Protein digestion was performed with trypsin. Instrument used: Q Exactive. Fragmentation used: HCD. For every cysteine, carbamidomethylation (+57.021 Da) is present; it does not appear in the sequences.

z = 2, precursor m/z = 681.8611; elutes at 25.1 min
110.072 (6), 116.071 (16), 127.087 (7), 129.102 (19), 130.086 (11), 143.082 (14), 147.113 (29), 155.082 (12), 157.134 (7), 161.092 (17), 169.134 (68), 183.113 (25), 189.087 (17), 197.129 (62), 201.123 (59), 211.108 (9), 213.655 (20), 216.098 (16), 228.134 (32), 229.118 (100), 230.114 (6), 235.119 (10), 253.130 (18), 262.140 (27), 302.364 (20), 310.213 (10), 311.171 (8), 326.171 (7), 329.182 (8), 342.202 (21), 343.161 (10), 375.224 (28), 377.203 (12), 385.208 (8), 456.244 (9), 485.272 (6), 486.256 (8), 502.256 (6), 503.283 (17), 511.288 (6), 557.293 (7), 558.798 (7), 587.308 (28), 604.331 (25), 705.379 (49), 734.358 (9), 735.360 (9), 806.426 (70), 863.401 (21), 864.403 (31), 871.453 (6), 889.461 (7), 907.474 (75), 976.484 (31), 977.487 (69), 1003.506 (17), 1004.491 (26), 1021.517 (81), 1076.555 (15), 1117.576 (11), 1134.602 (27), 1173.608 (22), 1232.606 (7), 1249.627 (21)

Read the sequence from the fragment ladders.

Neutral precursor mass: 1361.708 Da, from m/z 681.8611 at charge 2+.

Series: y; read from: C-terminus; start: water plus a proton (19.018):
y1 147.113: +128.095 = K
y2 262.140: +115.027 = D
y3 375.224: +113.084 = L/I
y4 503.283: +128.059 = Q
y5 604.331: +101.048 = T
y6 705.379: +101.048 = T
y7 806.426: +101.047 = T
y8 907.474: +101.048 = T
y9 1021.517: +114.043 = N
y10 1134.602: +113.085 = L/I
y11 1249.627: +115.025 = D
Mass difference, last y ion to MH+: 113.09 = L/I

b series from the N-terminal end, starting value H+ (1.007):
b2 229.118: +228.111 = a gap that could be D + L/I, or E + V, or M + P
b3 342.202: +113.084 = L/I
b4 456.244: +114.042 = N
b5 557.293: +101.049 = T

Spectrum assigned to LDLNTTTTQLDK (calc. 1361.704 Da). Note that the steps do not separate L from I.

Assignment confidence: 0.99
Peak annotations: [(147.113, "y1"), (262.140, "y2"), (375.224, "y3"), (503.283, "y4"), (604.331, "y5"), (705.379, "y6"), (806.426, "y7"), (907.474, "y8"), (1021.517, "y9"), (1134.602, "y10"), (1249.627, "y11"), (229.118, "b2"), (342.202, "b3"), (456.244, "b4"), (557.293, "b5"), (129.102, "y1-H2O"), (130.086, "y1-NH3"), (485.272, "y4-H2O"), (486.256, "y4-NH3"), (587.308, "y5-NH3"), (889.461, "y8-H2O"), (1003.506, "y9-H2O"), (1004.491, "y9-NH3"), (502.256, "y9-H2O++"), (1117.576, "y10-NH3"), (558.798, "y10-H2O++"), (1232.606, "y11-NH3"), (211.108, "b2-H2O"), (201.123, "a2"), (216.098, "int NT"), (228.134, "int LN"), (230.114, "int TQ"), (311.171, "int LNT-H2O"), (329.182, "int LNT"), (343.161, "int DLN")]
Another precursor seems to contribute: STPVIEEVETEK (2+, m/z 680.85): b2 189.087, y3 377.203, b4 385.208, y6 734.358, y7 863.401, y8 976.484